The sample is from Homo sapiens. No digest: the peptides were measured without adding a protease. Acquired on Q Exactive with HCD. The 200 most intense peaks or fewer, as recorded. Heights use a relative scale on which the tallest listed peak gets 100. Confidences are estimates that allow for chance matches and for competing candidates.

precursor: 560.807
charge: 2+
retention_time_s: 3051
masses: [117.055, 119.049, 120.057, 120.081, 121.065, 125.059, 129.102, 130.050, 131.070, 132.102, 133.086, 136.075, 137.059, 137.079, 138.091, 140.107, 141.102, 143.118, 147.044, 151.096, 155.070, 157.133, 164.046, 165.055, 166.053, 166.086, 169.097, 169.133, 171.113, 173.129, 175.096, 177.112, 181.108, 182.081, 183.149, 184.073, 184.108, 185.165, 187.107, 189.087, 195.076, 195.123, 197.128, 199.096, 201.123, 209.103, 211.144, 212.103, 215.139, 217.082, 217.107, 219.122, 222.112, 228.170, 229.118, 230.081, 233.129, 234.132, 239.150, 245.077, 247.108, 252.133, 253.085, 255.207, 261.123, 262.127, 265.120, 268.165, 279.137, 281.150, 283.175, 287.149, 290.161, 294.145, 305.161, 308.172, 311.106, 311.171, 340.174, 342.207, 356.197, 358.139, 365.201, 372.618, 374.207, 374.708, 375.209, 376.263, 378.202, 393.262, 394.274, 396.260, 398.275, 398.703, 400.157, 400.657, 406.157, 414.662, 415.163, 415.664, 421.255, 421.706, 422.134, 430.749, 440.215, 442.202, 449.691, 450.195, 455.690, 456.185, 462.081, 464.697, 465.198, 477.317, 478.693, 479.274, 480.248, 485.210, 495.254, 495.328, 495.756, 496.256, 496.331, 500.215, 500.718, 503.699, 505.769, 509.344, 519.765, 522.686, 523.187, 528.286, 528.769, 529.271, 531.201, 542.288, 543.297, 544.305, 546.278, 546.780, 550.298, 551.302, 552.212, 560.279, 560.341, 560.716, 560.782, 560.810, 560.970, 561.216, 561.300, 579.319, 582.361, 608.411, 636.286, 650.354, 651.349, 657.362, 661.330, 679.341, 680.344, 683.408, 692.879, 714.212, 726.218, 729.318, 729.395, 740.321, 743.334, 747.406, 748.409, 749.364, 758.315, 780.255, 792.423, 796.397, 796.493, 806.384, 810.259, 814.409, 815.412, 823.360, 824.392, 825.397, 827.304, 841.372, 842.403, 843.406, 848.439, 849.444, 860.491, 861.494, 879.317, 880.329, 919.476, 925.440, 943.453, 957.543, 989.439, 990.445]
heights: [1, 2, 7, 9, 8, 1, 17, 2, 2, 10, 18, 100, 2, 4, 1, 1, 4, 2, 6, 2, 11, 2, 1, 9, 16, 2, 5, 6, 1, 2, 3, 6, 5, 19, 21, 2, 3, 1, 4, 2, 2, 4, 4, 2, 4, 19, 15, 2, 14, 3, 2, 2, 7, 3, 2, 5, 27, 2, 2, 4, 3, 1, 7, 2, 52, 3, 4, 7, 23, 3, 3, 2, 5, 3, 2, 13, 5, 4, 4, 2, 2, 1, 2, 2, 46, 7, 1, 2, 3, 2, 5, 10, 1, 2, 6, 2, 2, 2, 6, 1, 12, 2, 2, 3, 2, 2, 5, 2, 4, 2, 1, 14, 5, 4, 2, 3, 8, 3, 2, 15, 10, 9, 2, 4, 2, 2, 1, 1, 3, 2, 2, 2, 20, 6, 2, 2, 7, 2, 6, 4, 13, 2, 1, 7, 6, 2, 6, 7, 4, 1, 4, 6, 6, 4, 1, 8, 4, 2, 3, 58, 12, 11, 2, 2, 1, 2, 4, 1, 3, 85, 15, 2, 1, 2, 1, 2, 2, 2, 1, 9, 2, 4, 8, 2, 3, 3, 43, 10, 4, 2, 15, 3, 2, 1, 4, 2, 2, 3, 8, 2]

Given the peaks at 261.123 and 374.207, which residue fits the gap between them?
The gap is 113.084, which matches leucine or isoleucine (L/I), residue mass 113.084.

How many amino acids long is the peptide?
Residues: 10.

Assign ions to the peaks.
166.05 -> y1, 253.09 -> y2, 480.25 -> y4, 579.32 -> y5, 290.16 -> y5++, 650.35 -> y6, 747.41 -> y7, 860.49 -> y8, 430.75 -> y8++, 957.54 -> y9, 479.27 -> y9++, 261.12 -> b2, 374.21 -> b3, 189.09 -> y2-CH4SO, 683.41 -> y7-CH4SO, 729.40 -> y7-H2O, 365.20 -> y7-H2O++, 796.49 -> y8-CH4SO, 356.20 -> b3-H2O, 233.13 -> a2, 560.81 -> precursor++, 268.17 -> int PAV, 396.26 -> int PAVK, 398.28 -> int AVKV, 495.33 -> int PAVKV, 582.36 -> int PAVKVS, 136.08 -> Y immonium, 137.08 -> Y immonium isotope, 234.13 -> a2 isotope, 262.13 -> b2 isotope, 375.21 -> b3 isotope, 496.33 -> int PAVKV isotope, 748.41 -> y7 isotope, 861.49 -> y8 isotope

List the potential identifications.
{"YPLPAVKVSM[Oxidation]": "confident, 99%"}